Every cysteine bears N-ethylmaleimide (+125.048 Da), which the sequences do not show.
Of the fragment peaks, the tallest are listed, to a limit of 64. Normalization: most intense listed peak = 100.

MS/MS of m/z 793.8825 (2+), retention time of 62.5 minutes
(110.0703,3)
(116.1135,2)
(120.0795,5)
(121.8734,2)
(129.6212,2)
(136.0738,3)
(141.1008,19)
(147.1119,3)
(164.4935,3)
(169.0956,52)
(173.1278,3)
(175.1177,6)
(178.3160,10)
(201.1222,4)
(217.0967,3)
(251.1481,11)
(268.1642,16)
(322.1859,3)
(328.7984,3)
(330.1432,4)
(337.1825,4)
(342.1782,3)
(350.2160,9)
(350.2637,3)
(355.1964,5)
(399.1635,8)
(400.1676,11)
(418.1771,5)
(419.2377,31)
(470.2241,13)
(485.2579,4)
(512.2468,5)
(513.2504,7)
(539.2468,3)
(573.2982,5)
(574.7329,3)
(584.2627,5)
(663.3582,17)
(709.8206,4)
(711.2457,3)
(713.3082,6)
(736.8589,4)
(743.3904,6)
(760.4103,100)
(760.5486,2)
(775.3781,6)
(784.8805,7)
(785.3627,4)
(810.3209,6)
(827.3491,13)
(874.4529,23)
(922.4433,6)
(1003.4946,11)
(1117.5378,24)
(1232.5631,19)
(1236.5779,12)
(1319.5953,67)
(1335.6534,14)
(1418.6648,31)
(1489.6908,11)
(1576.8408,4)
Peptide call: PAVSDNENPPFPFR
Confidence: very strong
PTMs: none; Share of listed intensity explained: 74%; From protein: Putative membrane protein (FGENESH: predicted gene_3.370, A0A0K3CAY7); Residues: 145-158; Species: Rhodotorula toruloides; Order not fixed by the main ion series: P10-F11
Identified fragments: {"120.08": "immonium F", "141.10": "a2", "169.10": "b2", "175.12": "y1", "268.16": "b3", "322.19": "y2", "337.18": "b4-H2O", "342.18": "internal PPF", "355.20": "b4", "419.24": "y3", "470.22": "b5", "584.26": "b6", "663.36": "y5", "713.31": "b7", "743.39": "y6-NH3", "760.41": "y6", "784.88": "p-H2O++", "785.36": "p-NH3++", "810.32": "b8-NH3", "827.35": "b8", "874.45": "y7", "1003.49": "y8", "1117.54": "y9", "1232.56": "y10", "1319.60": "y11", "1418.66": "y12", "1489.69": "y13"}

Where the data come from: Organisms in this study: Yarrowia lipolytica and Rhodotorula toruloides. Proteins were proteolysed with trypsin. Fragmented using HCD.